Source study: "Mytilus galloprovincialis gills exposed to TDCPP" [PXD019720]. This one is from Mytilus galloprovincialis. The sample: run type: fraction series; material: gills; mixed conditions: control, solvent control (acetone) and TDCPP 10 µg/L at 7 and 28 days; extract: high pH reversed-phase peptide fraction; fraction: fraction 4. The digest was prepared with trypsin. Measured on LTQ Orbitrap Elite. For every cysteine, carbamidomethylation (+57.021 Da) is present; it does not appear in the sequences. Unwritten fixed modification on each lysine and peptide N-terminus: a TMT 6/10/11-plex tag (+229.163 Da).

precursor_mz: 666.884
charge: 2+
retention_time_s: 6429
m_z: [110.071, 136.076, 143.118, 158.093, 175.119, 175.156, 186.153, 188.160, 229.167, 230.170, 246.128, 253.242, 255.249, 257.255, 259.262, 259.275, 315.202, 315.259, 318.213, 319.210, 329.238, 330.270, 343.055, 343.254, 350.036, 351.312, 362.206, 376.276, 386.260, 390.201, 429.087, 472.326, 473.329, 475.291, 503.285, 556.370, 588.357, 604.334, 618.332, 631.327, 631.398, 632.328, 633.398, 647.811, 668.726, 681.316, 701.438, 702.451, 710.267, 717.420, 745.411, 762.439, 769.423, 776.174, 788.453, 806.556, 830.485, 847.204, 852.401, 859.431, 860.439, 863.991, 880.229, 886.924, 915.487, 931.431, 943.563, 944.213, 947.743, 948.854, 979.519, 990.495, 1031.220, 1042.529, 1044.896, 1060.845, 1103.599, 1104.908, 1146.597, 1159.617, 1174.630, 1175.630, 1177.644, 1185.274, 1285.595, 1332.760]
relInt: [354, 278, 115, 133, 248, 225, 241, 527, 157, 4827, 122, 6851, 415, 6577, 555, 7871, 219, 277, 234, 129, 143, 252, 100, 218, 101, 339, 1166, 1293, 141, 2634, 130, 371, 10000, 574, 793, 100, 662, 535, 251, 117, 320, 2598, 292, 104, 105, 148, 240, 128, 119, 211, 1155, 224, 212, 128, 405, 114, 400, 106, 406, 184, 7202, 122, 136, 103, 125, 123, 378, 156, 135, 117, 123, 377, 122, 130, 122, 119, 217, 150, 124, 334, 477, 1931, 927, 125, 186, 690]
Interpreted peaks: y1 +K at 376.276 | y2 +P at 473.329 | y3 +D at 588.357 | y4 +L at 701.438 | y5 +E at 830.485 | y6 +I at 943.563 | b1 +C at 390.201 | b2 +I at 503.285 | b3 +E at 632.328 | b4 +L at 745.411 | b5 +D at 860.439 | a1 at 362.206 | a2 at 475.291 | a3 at 604.334 | a4 at 717.420 | precursor at 1332.760 | cleaved tag at 230.170
Putative peptide: CIELDPK [99%]
Bonds covered: 6 of 6 | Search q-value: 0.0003 | Measured neutral mass: 1331.753 Da